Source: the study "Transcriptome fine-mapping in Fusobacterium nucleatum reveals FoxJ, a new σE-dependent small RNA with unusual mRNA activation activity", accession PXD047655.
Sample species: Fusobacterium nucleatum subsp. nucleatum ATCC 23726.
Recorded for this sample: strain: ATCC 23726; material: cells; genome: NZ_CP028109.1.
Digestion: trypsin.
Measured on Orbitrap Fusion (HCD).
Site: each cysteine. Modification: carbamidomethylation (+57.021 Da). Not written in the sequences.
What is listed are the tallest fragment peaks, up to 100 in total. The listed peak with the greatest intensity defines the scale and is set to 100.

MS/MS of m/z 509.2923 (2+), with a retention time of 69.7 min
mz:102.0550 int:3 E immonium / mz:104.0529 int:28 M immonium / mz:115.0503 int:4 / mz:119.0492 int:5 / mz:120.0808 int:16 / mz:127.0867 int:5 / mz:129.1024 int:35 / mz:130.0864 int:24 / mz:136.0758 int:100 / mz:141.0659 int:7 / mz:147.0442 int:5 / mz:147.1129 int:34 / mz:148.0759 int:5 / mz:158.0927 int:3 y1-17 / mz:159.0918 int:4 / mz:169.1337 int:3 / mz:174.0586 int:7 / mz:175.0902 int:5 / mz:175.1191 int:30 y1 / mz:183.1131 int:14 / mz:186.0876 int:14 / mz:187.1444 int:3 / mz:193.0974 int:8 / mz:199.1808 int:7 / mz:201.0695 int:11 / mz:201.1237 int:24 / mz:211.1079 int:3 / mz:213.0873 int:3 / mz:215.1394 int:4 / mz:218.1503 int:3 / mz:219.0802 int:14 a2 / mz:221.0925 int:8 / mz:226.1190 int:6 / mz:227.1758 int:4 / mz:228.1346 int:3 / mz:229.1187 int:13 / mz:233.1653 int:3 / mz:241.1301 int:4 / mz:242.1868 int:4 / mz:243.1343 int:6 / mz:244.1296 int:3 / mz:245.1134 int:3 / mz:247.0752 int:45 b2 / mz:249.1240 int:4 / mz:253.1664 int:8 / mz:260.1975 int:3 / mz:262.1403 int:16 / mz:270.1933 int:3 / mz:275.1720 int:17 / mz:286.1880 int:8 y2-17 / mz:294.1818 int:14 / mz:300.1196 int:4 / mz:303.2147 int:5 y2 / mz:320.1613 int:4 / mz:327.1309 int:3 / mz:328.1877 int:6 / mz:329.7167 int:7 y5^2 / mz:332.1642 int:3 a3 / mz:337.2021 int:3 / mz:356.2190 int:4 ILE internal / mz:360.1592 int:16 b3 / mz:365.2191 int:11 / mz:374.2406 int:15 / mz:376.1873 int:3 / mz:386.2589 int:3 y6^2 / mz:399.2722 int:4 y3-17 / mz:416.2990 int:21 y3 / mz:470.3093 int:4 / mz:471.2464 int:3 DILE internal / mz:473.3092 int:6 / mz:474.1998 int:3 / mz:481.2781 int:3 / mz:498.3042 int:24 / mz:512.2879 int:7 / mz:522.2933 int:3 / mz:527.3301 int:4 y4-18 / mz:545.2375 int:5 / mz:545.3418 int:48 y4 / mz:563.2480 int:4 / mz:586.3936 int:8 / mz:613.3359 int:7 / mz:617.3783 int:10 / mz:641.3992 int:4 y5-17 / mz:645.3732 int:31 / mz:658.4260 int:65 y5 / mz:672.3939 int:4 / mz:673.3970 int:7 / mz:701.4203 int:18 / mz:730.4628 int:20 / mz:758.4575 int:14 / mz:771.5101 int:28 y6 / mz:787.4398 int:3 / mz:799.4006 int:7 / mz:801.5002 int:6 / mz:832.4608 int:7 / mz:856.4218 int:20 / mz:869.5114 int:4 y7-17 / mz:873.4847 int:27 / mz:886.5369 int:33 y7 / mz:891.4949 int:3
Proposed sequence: MDILEIKR 99%
PTMs: none
Molecular formula: C44H80N12O13S
Monoisotopic mass: 1016.5689 Da
Error: +1.2 ppm
Intensity explained: 33%
Bond coverage: 7 of 7
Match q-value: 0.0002
Protein's organism: Fusobacterium nucleatum
Observed mass: 1016.570 Da
Likely co-fragmented peptide: YGGETFAFK (2+), giving 147.1129 (y1) | 221.0925 (b2) | 294.1818 (y2) | 365.2191 (y3) | 512.2879 (y4) | 613.3359 (y5) | 799.4006 (y7) | 856.4218 (y8)